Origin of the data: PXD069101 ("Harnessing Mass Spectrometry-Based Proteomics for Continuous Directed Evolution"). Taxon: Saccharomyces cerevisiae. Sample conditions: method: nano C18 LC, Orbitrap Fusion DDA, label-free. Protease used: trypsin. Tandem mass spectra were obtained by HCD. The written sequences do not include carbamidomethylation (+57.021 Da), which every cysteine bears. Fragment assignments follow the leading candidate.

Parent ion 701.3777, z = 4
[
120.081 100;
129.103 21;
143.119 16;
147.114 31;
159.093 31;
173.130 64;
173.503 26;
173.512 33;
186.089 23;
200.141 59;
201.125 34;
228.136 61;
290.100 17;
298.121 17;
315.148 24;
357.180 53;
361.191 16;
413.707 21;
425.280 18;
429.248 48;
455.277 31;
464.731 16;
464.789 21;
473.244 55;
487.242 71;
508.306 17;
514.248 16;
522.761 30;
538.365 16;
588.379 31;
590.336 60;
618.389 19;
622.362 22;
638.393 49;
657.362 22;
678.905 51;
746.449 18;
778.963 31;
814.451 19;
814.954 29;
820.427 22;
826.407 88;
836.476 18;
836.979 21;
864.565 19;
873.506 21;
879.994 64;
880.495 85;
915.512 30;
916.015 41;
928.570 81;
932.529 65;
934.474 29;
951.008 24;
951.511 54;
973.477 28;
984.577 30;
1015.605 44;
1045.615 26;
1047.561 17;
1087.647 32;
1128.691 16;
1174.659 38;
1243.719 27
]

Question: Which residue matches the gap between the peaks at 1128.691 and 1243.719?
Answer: The spacing comes out at 115.028. That corresponds to aspartate (D), residue mass 115.027.

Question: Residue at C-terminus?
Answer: Residue: lysine (K).

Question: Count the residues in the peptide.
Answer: 25 residues in total.

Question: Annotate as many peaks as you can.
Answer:
120.081	imm. F
129.103	y1-H2O
147.114	y1
186.089	b2
200.141	y2-H2O
201.125	y2-NH3
228.136	internal NL
290.100	internal SDS
413.707	b7^2
455.277	b4
464.789	y8^2
487.242	b8^2
508.306	y9^2
514.248	b9-NH3^2
522.761	b9^2
590.336	y5
622.362	y11^2
678.905	y12^2
778.963	y14^2
826.407	b7
836.476	y15^2
836.979	y15^2 13C
879.994	y16^2
880.495	y16^2 13C
915.512	y17^2
916.015	y17^2 13C
928.570	y8
973.477	b8
1015.605	y9
1128.691	y10
1243.719	y11

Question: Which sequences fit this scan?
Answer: ANLRPCNFASDSLLDLSPIKPQFAK
Match probability: 0.99

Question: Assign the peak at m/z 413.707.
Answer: m/z: 413.707 | Ion: b7^2 | Description: the first 7 residues (ANLRPCN), charge 2+

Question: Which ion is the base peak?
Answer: m/z 120.081 is identified as imm. F, representing the immonium ion of phenylalanine.

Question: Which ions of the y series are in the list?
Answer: y1, y5, y8, y9, y10, y11, y12, y14, y15, y16 and y17.